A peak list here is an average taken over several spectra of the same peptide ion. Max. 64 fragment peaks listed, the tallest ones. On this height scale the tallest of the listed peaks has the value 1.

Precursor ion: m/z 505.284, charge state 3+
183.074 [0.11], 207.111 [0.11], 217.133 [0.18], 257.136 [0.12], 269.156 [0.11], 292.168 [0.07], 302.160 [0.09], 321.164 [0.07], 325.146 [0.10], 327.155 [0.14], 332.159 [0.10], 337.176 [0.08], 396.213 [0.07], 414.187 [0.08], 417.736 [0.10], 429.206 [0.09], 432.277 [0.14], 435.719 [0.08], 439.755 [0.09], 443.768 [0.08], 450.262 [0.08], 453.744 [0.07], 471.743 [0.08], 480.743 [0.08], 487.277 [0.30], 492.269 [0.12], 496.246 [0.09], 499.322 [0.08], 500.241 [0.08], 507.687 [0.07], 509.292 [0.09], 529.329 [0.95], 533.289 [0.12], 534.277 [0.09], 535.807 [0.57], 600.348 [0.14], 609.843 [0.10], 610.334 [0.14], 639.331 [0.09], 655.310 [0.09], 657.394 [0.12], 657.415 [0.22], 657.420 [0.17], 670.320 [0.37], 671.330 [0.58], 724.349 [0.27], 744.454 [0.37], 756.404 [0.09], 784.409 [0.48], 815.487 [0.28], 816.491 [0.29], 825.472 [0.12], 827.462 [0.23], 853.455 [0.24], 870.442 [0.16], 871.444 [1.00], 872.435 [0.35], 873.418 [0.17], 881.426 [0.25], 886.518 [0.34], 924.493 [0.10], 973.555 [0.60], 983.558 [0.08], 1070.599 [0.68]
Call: AQPFPSAASKPTLAK
Posterior probability: 99%
Theoretical neutral mass: 1512.8300 Da
Share of listed intensity explained: 41%
Backbone bonds with an ion: 8 of 14
Stretches of unproven order: A1-F4, T12-K15
Marked peaks: b2-NH3 = 183.074, a3 = 269.156, internal FPS = 332.159, internal PSAAS = 414.187, internal PFPS = 429.206, y4 = 432.277, y9^2 = 443.768, y10^2 = 487.277, internal PFPSA = 500.241, y5 = 529.329, y11^2 = 535.807, y6 = 657.420, y7 = 744.454, y8 = 815.487, y8 iso1 = 816.491, y9 = 886.518, y10 = 973.555, y11 = 1070.599

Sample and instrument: Sample: Zea mays. Spectra were acquired by CID fragmentation.